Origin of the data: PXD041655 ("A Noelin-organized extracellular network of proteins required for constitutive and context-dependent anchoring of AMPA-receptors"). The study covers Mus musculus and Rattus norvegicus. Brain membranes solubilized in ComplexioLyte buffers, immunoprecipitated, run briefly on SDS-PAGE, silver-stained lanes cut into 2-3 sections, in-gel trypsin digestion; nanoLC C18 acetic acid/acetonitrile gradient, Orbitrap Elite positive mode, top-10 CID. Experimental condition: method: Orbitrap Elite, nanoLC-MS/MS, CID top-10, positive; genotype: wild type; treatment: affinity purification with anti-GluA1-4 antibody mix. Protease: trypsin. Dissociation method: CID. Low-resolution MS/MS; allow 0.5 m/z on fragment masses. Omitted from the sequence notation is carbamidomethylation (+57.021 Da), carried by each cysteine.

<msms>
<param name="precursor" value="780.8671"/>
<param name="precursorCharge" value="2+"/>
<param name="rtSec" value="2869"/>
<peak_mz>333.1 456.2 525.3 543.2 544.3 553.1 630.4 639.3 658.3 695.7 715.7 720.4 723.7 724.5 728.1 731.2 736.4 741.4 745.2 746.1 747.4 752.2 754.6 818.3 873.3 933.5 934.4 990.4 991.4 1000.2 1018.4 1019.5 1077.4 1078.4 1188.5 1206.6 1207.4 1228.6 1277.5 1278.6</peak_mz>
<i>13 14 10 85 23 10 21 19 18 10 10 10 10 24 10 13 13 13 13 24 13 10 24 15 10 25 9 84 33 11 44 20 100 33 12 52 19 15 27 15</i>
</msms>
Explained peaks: 333.1 y3 | 543.2 y5 | 658.3 y6 | 818.3 y7 | 933.5 y8 | 990.4 y9 | 1077.4 y10 | 1206.6 y11 | 1277.5 y12 | 639.3 y12++ | 724.5 y14++ | 1018.4 b10 | 1228.6 b12 | 525.3 y5-H2O | 1188.5 y11-H2O | 630.4 y12-H2O++ | 553.1 b6-H2O | 456.2 a5 | 544.3 y5 isotope | 934.4 y8 isotope | 991.4 y9 isotope | 1019.5 b10 isotope | 1078.4 y10 isotope | 1207.4 y11 isotope | 1278.6 y12 isotope
Possible sequences:
  LGIAESGS(+27.99)CDPLGTR - very likely, 90%
Modified residues: formylation on S8 | Elemental formula: C63H105N19O25S | Monoisotopic mass: 1559.7250 Da | Error: -3.4 ppm | Matched intensity: 79% | Cleavages seen: 10 of 14